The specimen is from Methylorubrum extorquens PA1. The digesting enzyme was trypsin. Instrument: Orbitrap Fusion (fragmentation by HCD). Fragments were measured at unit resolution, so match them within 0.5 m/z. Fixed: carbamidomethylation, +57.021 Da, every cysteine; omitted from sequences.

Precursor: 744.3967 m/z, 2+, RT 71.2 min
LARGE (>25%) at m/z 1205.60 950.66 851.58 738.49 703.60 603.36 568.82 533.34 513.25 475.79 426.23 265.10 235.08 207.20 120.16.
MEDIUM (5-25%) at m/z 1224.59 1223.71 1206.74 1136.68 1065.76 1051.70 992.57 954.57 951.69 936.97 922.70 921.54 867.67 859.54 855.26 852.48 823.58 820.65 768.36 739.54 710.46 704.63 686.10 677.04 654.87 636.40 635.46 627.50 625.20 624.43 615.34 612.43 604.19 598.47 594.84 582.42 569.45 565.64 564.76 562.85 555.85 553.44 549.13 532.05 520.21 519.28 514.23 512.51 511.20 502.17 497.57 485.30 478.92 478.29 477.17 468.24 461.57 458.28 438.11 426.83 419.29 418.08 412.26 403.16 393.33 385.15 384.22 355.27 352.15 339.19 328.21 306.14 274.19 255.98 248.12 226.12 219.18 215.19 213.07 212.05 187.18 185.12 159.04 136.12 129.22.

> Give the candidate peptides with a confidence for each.
GGRLEPQLVDASFV (confidence 99%)

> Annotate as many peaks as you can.
120.16	imm(F)
265.10	y2
352.15	y3
384.22	b4
426.23	b8^2
475.79	b9^2
485.30	a5
513.25	b5
514.23	b5 isotope
533.34	b10^2
582.42	a6
612.43	b12^2
710.46	a7
738.49	b7
739.54	b7 isotope
823.58	a8
851.58	b8
852.48	b8 isotope
950.66	b9
951.69	b9 isotope
1065.76	b10
1136.68	b11
1223.71	b12
1224.59	b12 isotope